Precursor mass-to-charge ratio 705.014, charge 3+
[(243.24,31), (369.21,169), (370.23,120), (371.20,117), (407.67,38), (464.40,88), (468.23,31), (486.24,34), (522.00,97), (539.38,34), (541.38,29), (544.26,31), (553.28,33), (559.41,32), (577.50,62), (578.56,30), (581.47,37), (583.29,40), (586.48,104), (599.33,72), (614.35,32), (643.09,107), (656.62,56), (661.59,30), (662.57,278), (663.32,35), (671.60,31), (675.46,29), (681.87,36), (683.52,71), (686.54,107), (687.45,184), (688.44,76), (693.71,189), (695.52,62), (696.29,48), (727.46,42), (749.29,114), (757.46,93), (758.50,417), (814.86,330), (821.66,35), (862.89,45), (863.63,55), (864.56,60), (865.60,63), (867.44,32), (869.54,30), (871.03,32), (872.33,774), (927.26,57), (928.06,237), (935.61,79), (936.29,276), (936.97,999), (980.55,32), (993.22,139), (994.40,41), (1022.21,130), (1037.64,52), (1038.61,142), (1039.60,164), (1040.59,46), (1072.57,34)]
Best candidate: AGIEDIETLEN[+0.9840]LSLDQHSK
Match confidence: 95%
Next best: none
Theoretical neutral mass: 2112.0223 Da; Matched intensity: 36%; Backbone bonds with an ion: 10 of 18; Protein match: PDZ domain-containing protein 8 (Pdzd8, B9EJ80); Organism: Mus musculus; Residues the ladder does not order: A1-G2, E4-D5, E7-T8, L12-S13, D15-K19
Peak labels: {"464.40": "y8(2+)", "468.23": "b5-H2O", "486.24": "b5", "522.00": "y9(2+)", "586.48": "y10(2+)", "599.33": "b6", "614.35": "y5", "643.09": "y11(2+)", "662.57": "y17(3+)", "693.71": "y12(2+) or b13(2+)", "727.46": "y6", "814.86": "y14(2+)", "872.33": "y15(2+) or b16(2+)", "936.29": "y16(2+)", "993.22": "y17(2+)"}

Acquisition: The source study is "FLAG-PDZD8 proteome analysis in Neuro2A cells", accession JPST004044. The sample derives from Mus musculus. Conditions of this sample: strain: Neuro2A; material: cells; extract: FLAG immunoprecipitate. Digestion: trypsin. Data were collected on LTQ Orbitrap. The fragment scans are low resolution (about ±0.5 m/z).